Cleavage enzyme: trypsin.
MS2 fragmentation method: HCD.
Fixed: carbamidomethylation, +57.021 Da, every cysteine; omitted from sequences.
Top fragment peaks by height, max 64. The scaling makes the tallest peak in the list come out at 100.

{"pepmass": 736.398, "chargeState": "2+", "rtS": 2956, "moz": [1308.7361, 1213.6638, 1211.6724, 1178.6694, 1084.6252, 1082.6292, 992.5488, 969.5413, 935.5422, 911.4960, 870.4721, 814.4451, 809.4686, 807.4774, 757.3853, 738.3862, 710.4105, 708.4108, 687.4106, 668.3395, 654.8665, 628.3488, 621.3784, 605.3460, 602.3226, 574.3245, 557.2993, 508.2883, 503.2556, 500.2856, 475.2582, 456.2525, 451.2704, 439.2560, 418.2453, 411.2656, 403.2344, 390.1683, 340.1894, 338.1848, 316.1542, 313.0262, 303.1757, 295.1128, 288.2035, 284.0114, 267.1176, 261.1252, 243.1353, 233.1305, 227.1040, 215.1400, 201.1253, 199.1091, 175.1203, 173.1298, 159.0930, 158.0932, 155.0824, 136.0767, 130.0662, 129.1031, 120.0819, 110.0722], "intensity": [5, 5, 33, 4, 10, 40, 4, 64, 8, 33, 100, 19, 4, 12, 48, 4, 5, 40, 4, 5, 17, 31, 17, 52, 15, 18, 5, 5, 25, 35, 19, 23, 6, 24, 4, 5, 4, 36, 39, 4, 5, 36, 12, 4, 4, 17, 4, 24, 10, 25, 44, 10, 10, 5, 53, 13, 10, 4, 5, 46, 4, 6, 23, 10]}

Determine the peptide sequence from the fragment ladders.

The precursor appears at m/z 736.398 with charge 2+; its neutral mass is 1470.781 Da.

y ladder as read from the C-terminus, with water plus a proton (19.018) as the base:
y1 175.1203: +156.1025 = R
y3 403.2344: +228.1141 = a gap, perhaps D + L/I, or E + V
y4 500.2856: +97.0512 = P
y5 628.3488: +128.0632 = Q
y6 757.3853: +129.0365 = E
y7 870.4721: +113.0868 = L/I
y8 969.5413: +99.0692 = V
y9 1082.6292: +113.0879 = L/I
y10 1211.6724: +129.0432 = E
y11 1308.7361: +97.0637 = P
End of the y ladder to MH+: 163.05 = Y

Beginning at a proton (1.007), read the b ions from the N-terminus:
b2 261.1252: +260.1179 = a gap, perhaps L/I + M(+15.99), or P + Y
b3 390.1683: +129.0431 = E
b4 503.2556: +113.0873 = L/I
b5 602.3226: +99.0670 = V

The steps fix YPELVLEQP[gap 228.1141]R, where a mass stands for residues that they leave open. Any L could be I.

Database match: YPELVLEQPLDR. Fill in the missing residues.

Gap 228.1141 -> LD (228.111)
The peptide's calculated mass is 1470.772 Da.

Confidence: almost certain, 99%
Fragment ions: 175.1203 = y1; 403.2344 = y3; 500.2856 = y4; 628.3488 = y5; 757.3853 = y6; 870.4721 = y7; 969.5413 = y8; 1082.6292 = y9; 1211.6724 = y10; 1308.7361 = y11; 654.8665 = y11(2+); 261.1252 = b2; 390.1683 = b3; 503.2556 = b4; 602.3226 = b5; 158.0932 = y1-NH3; 233.1305 = a2; 475.2582 = a4; 574.3245 = a5; 199.1091 = internal-PE-CO; 215.1400 = internal-EL-CO; 227.1040 = internal-PE; 243.1353 = internal-EL; 340.1894 = internal-PEL; 439.2560 = internal-PELV; 136.0767 = Y immonium